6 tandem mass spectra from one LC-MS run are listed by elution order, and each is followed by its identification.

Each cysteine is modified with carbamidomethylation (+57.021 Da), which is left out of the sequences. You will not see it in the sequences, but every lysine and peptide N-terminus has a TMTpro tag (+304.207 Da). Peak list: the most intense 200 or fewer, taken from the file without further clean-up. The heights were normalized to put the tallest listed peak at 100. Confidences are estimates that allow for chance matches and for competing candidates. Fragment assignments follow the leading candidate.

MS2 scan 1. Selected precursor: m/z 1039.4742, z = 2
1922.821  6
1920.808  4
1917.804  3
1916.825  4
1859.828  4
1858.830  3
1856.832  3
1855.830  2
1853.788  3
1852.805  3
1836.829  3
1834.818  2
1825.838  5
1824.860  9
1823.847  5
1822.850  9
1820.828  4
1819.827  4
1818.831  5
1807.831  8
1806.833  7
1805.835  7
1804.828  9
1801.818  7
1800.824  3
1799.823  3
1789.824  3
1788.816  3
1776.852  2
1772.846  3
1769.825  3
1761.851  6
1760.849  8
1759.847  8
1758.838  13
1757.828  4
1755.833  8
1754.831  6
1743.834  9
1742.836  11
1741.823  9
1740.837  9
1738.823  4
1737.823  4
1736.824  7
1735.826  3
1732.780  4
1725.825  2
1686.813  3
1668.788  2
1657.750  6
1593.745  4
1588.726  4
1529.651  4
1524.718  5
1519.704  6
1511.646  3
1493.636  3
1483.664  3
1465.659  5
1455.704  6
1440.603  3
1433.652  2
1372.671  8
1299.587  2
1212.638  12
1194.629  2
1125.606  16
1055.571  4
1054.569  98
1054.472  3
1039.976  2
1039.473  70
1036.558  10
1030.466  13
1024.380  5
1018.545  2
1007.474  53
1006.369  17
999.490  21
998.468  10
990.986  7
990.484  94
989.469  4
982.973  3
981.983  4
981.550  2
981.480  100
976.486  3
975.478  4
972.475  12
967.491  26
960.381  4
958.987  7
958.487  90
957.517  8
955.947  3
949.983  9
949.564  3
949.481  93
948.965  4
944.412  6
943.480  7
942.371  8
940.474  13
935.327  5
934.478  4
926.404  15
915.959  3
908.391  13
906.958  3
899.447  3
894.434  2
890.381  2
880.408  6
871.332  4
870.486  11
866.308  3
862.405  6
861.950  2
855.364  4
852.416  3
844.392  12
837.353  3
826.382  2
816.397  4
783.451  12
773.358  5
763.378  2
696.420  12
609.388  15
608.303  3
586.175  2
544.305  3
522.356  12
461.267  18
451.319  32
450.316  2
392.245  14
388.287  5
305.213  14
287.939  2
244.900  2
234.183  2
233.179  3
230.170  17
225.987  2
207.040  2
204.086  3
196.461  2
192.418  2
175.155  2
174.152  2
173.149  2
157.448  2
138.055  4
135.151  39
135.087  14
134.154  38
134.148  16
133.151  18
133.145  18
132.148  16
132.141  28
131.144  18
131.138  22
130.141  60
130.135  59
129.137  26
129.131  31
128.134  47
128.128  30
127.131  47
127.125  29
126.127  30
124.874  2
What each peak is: y1 +K 451.319; y2 +A 522.356; y3 +S 609.388; y4 +S 696.420; y5 +S 783.451; y6 +S 870.486; y7 +S 957.517; y8 +P 1054.569; y9 +A 1125.606; y10 +S 1212.638; y11 +C 1372.671; y12 +M(ox) 1519.704; b1 +S 392.245; b4 +S(ph)M(ox)C 866.308; b6 +SA 1024.380; y8-H2O 1036.558; y10-H2O 1194.629; y12-CH4SO 1455.704; y13-H3PO4 1588.726; b2-H3PO4 461.267; b3-H3PO4 608.303; b5-H3PO4 855.364; b5-H2O 935.327; b6-H3PO4 926.404; b6-CH4SO 960.381; b6-H2O 1006.369; b13-H3PO4 1529.651; precursor-H3PO4++ 990.484; precursor-CH4SO++ 1007.474; precursor-H2O++ 1030.466; precursor++ 1039.473; whole tag 305.213; tag reporter 126.127; tag reporter 127.125; tag reporter 127.131; tag reporter 128.128; tag reporter 128.134; tag reporter 129.131; tag reporter 129.137; tag reporter 130.135; tag reporter 130.141; tag reporter 131.138; tag reporter 131.144; tag reporter 132.141; tag reporter 132.148; tag reporter 133.145; tag reporter 133.151; tag reporter 134.148; tag reporter 134.154; tag reporter 135.151; precursor-H3PO4++ isotope 990.986; precursor++ isotope 1039.976; y8 isotope 1055.571
Shortlist:
- SS(ph)M(ox)CSAPSSSSSAK (99%)
Formula: C67[13C]14H139N18[15N]4O34PS2; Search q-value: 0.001; From protein: Protein MTSS 2 (MTSS2, Q765P7); Taxon: Homo sapiens

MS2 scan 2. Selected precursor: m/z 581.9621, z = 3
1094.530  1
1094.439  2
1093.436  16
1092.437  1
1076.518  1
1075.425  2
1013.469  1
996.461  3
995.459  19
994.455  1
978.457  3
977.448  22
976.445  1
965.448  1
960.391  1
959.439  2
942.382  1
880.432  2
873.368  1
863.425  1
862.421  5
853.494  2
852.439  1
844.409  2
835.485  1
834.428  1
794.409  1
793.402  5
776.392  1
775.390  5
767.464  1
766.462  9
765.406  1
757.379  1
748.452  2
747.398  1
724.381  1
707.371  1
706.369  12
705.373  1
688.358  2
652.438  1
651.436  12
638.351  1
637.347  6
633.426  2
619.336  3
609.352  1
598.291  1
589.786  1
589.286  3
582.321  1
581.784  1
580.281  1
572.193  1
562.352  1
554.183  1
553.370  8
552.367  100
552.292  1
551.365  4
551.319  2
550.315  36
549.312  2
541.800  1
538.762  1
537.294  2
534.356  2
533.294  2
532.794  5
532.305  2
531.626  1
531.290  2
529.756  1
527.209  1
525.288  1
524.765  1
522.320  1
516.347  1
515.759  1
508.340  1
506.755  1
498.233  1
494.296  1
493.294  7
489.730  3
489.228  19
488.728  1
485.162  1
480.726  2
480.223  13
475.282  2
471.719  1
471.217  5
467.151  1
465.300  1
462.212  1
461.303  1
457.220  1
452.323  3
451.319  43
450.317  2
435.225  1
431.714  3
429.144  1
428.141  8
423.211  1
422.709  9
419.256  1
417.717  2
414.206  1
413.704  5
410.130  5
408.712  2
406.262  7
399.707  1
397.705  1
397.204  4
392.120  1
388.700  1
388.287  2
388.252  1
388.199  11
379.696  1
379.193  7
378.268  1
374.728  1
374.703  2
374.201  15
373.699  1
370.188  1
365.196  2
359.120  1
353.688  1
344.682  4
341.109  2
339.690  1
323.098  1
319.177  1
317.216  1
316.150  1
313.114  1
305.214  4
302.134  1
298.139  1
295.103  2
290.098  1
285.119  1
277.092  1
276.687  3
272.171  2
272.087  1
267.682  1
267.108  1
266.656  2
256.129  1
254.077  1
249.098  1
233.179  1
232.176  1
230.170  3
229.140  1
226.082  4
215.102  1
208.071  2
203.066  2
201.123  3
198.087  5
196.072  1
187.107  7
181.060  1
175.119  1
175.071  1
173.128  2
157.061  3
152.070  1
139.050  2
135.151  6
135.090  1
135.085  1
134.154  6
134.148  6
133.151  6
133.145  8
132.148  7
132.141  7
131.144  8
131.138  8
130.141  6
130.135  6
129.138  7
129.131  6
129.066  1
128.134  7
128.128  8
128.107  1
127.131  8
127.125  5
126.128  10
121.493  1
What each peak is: y1 +K 451.319; y2 +T 552.367; y2++ 276.687; y3 +V 651.436; y4 +D 766.462; y5 +S 853.494; b1 +T 406.262; b2 +S 493.294; b3 +G 550.315; b4 +S 637.347; b8 1093.436; y2-H2O 534.356; y2-H2O++ 267.682; y3-H2O 633.426; y3-H2O++ 317.216; y4-H2O 748.452; y4-H2O++ 374.728; y5-H2O 835.485; b2-H2O 475.282; b3-H2O 532.305; b4-H2O 619.336; b5-H3PO4 706.369; b6-H3PO4 793.402; b6-H2O 873.368; b7-H3PO4 880.432; b7-H2O 960.391; b8-H3PO4 995.459; b8-H2O 1075.425; b9-H3PO4 1094.530; a1 378.268; a2 465.300; a3 522.320; a4 609.352; internal SS-H2O 157.061; internal VT-CO 173.128; internal SS 175.071; internal DV-CO 187.107; internal VT 201.123; internal SD 203.066; internal DV 215.102; internal SSD-H2O 272.087; internal SSD 290.098; internal DVT-H2O 298.139; internal SDV 302.134; internal DVT 316.150; whole tag 305.214; tag reporter 126.128; tag reporter 127.125; tag reporter 127.131; tag reporter 128.128; tag reporter 128.134; tag reporter 129.131; tag reporter 129.138; tag reporter 130.135; tag reporter 130.141; tag reporter 131.138; tag reporter 131.144; tag reporter 132.141; tag reporter 132.148; tag reporter 133.145; tag reporter 133.151; tag reporter 134.148; tag reporter 134.154; tag reporter 135.151; y1 isotope 452.323; b2 isotope 494.296; b3 isotope 551.319; y2 isotope 553.370; b4 isotope 638.351; y3 isotope 652.438; b5-H3PO4 isotope 707.371; y4 isotope 767.464; b6-H3PO4 isotope 794.409; b8-H3PO4 isotope 996.461; b8 isotope 1094.439
Shortlist:
- TSGSS(ph)SSDVTK (90%)
- TSGSSS(ph)SDVTK (5%)
Formula: C56[13C]14H121N14[15N]4O30P; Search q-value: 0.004; From protein: Cytospin-B (SPECC1, Q5M775); Taxon: Homo sapiens

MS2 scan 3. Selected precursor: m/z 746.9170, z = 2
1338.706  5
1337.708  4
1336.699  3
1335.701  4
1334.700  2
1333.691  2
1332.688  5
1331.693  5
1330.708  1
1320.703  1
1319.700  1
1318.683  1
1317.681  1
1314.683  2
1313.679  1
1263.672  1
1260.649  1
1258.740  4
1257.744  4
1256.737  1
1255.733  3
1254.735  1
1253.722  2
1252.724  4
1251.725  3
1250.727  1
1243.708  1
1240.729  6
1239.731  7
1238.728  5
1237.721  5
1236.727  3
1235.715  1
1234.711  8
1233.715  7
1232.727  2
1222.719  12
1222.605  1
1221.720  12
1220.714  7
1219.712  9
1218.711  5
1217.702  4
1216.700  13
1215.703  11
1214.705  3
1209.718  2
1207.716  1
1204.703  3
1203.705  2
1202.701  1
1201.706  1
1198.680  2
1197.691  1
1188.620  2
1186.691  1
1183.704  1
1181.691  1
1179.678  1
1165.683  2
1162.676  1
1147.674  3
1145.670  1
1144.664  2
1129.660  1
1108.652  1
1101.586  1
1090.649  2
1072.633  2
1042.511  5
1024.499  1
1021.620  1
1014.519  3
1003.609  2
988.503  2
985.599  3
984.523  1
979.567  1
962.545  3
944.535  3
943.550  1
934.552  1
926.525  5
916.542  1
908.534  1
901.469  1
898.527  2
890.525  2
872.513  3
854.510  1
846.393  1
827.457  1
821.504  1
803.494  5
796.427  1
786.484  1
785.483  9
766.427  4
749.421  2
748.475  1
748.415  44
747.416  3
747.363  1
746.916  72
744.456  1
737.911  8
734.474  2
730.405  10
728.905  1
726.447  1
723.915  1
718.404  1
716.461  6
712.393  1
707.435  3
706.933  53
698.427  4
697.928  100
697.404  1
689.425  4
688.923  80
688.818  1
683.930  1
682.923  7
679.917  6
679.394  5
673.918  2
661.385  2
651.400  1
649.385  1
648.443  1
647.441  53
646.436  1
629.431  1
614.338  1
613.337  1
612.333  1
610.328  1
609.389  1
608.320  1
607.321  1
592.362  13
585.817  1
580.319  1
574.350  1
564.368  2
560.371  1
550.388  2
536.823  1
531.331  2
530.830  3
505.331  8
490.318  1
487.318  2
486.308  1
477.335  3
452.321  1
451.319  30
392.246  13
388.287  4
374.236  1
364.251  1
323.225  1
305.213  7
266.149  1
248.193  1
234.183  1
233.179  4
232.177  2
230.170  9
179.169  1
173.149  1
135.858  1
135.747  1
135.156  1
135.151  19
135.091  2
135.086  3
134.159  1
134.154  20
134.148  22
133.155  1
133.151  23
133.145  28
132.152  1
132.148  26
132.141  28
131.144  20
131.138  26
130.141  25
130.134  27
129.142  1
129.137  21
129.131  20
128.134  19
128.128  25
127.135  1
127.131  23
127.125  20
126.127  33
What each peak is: y1 +K 451.319; y2 +V 550.388; y3 +P 647.441; y5 +SS(ph) 901.469; y6 +S 988.503; y7 +L 1101.586; b1 +S 392.246; b2 +L 505.331; b3 +S 592.362; b4 +S 679.394; b5 +S(ph) 846.393; b7 +PV 1042.511; y3-H2O 629.431; y4-H3PO4 716.461; y4-H2O 796.427; y5-H3PO4 803.494; y6-H3PO4 890.525; y7-H3PO4 1003.609; b2-H2O 487.318; b3-H2O 574.350; b4-H2O 661.385; b7-H3PO4 944.535; b7-H2O 1024.499; a1 364.251; a2 477.335; a3 564.368; a4 651.400; a7 1014.519; precursor-H3PO4++ 697.928; precursor-H2O++ 737.911; precursor++ 746.916; whole tag 305.213; tag reporter 126.127; tag reporter 127.125; tag reporter 127.131; tag reporter 127.135; tag reporter 128.128; tag reporter 128.134; tag reporter 129.131; tag reporter 129.137; tag reporter 129.142; tag reporter 130.134; tag reporter 130.141; tag reporter 131.138; tag reporter 131.144; tag reporter 132.141; tag reporter 132.148; tag reporter 132.152; tag reporter 133.145; tag reporter 133.151; tag reporter 133.155; tag reporter 134.148; tag reporter 134.154; tag reporter 134.159; tag reporter 135.151; tag reporter 135.156; y1 isotope 452.321; y3 isotope 648.443; precursor-H3PO4++ isotope 698.427; precursor++ isotope 747.416
Shortlist:
- SLSSS(ph)PVK (98%)
Formula: C50[13C]14H112N11[15N]4O22P; From protein: Cdc42 effector protein 4 (CDC42EP4, Q9H3Q1); Taxon: Homo sapiens

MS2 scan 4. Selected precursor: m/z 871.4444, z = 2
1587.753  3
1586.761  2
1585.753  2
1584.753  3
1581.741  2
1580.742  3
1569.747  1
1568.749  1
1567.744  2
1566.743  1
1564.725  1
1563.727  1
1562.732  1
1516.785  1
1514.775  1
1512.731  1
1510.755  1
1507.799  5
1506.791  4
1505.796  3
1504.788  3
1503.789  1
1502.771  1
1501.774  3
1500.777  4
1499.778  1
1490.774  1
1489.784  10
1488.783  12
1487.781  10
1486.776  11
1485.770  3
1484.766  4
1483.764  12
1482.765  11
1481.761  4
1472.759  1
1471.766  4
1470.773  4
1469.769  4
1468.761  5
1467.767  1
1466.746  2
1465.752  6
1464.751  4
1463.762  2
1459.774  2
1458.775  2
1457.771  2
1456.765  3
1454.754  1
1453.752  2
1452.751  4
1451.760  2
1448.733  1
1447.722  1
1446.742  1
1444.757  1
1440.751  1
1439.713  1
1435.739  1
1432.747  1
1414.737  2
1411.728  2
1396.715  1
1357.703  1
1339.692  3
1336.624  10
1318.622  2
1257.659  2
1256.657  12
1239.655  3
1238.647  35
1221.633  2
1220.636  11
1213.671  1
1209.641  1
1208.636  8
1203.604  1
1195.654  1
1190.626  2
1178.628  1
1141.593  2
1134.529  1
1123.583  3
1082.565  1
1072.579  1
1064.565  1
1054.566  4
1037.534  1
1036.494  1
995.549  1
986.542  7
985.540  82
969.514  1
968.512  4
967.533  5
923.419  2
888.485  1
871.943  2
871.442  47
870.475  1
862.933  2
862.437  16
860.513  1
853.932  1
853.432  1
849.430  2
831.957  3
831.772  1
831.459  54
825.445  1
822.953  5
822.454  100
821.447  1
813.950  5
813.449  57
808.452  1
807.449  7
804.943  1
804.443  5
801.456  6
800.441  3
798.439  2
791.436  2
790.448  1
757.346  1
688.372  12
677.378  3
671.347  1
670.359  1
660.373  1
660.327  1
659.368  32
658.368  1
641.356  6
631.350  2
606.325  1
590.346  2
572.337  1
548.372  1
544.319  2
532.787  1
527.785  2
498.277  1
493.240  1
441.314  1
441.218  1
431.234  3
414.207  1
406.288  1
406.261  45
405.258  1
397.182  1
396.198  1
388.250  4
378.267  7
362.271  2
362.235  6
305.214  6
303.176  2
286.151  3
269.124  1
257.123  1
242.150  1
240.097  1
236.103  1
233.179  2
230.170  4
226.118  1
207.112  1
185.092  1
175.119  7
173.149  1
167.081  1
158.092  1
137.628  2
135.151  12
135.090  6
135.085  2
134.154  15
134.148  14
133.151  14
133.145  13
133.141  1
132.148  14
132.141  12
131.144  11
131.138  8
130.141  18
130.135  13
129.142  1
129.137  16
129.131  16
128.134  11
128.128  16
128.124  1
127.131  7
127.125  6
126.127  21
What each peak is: y1 +R 175.119; y2 +Q 303.176; y3 +Q 431.234; y4 +L 544.319; y5 +S 631.350; y6 +G 688.372; y7 +L 801.456; y8 +S 888.485; y9 +P 985.540; y12 +PSS(ph) 1336.624; b1 +T 406.261; b3 +PS 590.346; b4 +S(ph) 757.346; b11 1439.713; y1-NH3 158.092; y2-NH3 286.151; y3-NH3 414.207; y6-H2O 670.359; y6-NH3 671.347; y9-H2O 967.533; y9-NH3 968.512; y10-H3PO4 1054.566; y10-H2O 1134.529; y10-H3PO4++ 527.785; y11-H3PO4 1141.593; y12-H3PO4 1238.647; y12-H2O 1318.622; b3-H2O 572.337; b4-H3PO4 659.368; b6-H2O 923.419; b7-H2O 1036.494; b10-H3PO4 1213.671; a1 378.267; precursor-H3PO4++ 822.454; precursor-H2O++ 862.437; precursor++ 871.442; internal PS-H2O 167.081; internal PS 185.092; internal LQ 242.150; internal QQ 257.123; whole tag 305.214; tag reporter 126.127; tag reporter 127.125; tag reporter 127.131; tag reporter 128.124; tag reporter 128.128; tag reporter 128.134; tag reporter 129.131; tag reporter 129.137; tag reporter 129.142; tag reporter 130.135; tag reporter 130.141; tag reporter 131.138; tag reporter 131.144; tag reporter 132.141; tag reporter 132.148; tag reporter 133.141; tag reporter 133.145; tag reporter 133.151; tag reporter 134.148; tag reporter 134.154; tag reporter 135.151; b4-H3PO4 isotope 660.373; precursor-H3PO4++ isotope 822.953; precursor-H2O++ isotope 862.933; precursor++ isotope 871.943; y9-NH3 isotope 969.514; y9 isotope 986.542; y12-H3PO4 isotope 1239.655
Shortlist:
- TPSS(ph)PSLGSLQQR (99%)
Formula: C64[13C]7H122N19[15N]2O27P; From protein: CAP-Gly domain-containing linker protein 3 (CLIP3, Q96DZ5); Taxon: Homo sapiens

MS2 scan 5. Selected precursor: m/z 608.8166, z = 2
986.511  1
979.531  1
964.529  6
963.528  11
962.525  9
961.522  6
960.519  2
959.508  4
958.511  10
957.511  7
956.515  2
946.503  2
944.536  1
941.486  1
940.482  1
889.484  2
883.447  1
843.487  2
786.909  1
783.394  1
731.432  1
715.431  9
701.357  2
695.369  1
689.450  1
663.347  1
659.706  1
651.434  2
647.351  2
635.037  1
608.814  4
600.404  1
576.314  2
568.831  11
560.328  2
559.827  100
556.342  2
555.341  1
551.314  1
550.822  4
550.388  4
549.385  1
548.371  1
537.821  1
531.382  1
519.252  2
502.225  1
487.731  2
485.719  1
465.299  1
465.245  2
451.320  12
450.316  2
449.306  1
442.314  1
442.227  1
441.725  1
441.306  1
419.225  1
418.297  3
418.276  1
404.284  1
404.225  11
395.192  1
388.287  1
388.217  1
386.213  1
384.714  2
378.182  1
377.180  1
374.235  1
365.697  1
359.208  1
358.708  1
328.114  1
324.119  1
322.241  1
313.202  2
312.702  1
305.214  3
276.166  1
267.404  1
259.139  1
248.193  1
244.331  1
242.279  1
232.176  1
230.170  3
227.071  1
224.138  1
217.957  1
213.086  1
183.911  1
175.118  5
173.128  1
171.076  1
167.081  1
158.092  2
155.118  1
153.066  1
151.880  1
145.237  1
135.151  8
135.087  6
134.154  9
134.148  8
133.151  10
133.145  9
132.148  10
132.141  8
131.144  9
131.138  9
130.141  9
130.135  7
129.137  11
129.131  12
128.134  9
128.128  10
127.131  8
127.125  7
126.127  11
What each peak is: y1 +R 175.118; y2 +T 276.166; y3 +Q 404.225; y4 +D 519.252; b1 +L 418.297; b2 +L 531.382; y1-NH3 158.092; y2-NH3 259.139; y3-H2O 386.213; y4-NH3 502.225; y6-H3PO4 701.357; b3-H3PO4 600.404; b4-H3PO4 715.431; b5-H3PO4 843.487; b6-H3PO4 944.536; precursor-H3PO4++ 559.827; precursor++ 608.814; whole tag 305.214; tag reporter 126.127; tag reporter 127.125; tag reporter 127.131; tag reporter 128.128; tag reporter 128.134; tag reporter 129.131; tag reporter 129.137; tag reporter 130.135; tag reporter 130.141; tag reporter 131.138; tag reporter 131.144; tag reporter 132.141; tag reporter 132.148; tag reporter 133.145; tag reporter 133.151; tag reporter 134.148; tag reporter 134.154; tag reporter 135.151; precursor-H3PO4++ isotope 560.328
Shortlist:
- LLS(ph)DQTR (95%)
Formula: C42[13C]7H87N12[15N]2O19P; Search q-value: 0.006; From protein: Disks large homolog 5 (DLG5, Q8TDM6); Taxon: Homo sapiens

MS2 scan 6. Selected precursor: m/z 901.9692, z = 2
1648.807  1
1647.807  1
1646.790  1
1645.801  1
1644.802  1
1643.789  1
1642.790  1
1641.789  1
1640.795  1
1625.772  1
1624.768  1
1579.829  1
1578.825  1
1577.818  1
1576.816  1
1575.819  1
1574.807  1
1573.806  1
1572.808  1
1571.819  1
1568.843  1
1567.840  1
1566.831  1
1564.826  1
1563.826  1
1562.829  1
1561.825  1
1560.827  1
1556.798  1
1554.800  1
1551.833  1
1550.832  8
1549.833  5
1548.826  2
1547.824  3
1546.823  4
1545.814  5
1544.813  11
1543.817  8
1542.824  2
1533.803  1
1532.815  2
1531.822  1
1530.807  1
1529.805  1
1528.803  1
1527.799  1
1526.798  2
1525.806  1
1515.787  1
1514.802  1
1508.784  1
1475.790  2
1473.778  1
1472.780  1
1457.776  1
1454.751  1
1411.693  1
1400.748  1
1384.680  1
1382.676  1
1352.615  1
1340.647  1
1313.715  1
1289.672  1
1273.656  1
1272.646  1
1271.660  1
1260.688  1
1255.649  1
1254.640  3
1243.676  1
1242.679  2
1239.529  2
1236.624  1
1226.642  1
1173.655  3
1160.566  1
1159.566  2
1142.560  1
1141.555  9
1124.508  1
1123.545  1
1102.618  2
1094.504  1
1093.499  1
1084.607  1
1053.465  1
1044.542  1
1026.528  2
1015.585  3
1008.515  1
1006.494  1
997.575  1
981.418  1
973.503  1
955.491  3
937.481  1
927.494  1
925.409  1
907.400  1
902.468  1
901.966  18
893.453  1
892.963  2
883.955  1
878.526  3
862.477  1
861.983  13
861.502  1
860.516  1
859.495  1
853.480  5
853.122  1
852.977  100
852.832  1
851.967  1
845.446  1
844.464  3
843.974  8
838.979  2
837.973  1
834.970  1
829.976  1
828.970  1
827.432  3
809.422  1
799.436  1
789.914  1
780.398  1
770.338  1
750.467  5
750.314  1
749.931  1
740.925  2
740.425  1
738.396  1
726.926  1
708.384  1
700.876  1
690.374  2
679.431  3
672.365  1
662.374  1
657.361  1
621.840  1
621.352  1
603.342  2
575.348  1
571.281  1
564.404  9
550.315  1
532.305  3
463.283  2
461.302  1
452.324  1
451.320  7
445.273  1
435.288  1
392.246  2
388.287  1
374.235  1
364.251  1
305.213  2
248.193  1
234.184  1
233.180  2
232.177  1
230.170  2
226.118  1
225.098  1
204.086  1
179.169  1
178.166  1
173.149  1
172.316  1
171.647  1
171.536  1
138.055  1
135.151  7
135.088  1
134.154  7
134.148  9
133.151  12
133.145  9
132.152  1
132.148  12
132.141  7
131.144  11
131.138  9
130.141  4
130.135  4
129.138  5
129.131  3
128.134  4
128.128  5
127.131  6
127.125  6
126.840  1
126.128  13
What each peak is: y1 +K 451.320; y2 +I 564.404; y3 +D 679.431; y4 +A 750.467; y5 +Q 878.526; y6 +H 1015.585; y7 +S 1102.618; y8 +A 1173.655; y9 +S(ph) 1340.647; y10 +A 1411.693; b1 +S 392.246; b2 +A 463.283; b6 925.409; b7 +Q 1053.465; b8 +A 1124.508; b9 +D 1239.529; b10 +I 1352.615; y5-H2O 860.516; y5-NH3 861.502; y6-H2O 997.575; y7-H2O 1084.607; y9-H3PO4 1242.679; y9-H3PO4++ 621.840; y10-H3PO4 1313.715; y10-H3PO4++ 657.361; b2-H2O 445.273; b3-H3PO4 532.305; b4-H3PO4 603.342; b5-H3PO4 690.374; b5-H2O 770.338; b6-H3PO4 827.432; b6-H2O 907.400; b7-H3PO4 955.491; b8-H3PO4 1026.528; b9-H3PO4 1141.555; b9-H3PO4++ 571.281; b10-H3PO4 1254.640; a1 364.251; a2 435.288; precursor-H3PO4++ 852.977; precursor-H2O++ 892.963; precursor-NH3++ 893.453; precursor++ 901.966; internal SH 225.098; whole tag 305.213; tag reporter 126.128; tag reporter 127.125; tag reporter 127.131; tag reporter 128.128; tag reporter 128.134; tag reporter 129.131; tag reporter 129.138; tag reporter 130.135; tag reporter 130.141; tag reporter 131.138; tag reporter 131.144; tag reporter 132.141; tag reporter 132.148; tag reporter 132.152; tag reporter 133.145; tag reporter 133.151; tag reporter 134.148; tag reporter 134.154; tag reporter 135.151; y1 isotope 452.324; precursor-H3PO4++ isotope 853.480; precursor++ isotope 902.468; b9-H3PO4 isotope 1142.560; y9-H3PO4 isotope 1243.676; b10-H3PO4 isotope 1255.649
Shortlist:
- SAS(ph)ASHQADIK (99%)
Formula: C61[13C]14H126N17[15N]4O27P; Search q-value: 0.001; From protein: Delta(14)-sterol reductase LBR (LBR, Q14739); Taxon: Homo sapiens

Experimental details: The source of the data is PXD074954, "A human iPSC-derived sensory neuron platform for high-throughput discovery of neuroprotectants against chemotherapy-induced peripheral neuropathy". Sample source (organism): Homo sapiens. The sample: run type: fraction series; extract: Fe-NTA phosphopeptide enrichment; fraction: 4. Peptides were produced with trypsin as the protease. Spectra were acquired by HCD fragmentation; the instrument was Orbitrap Ascend.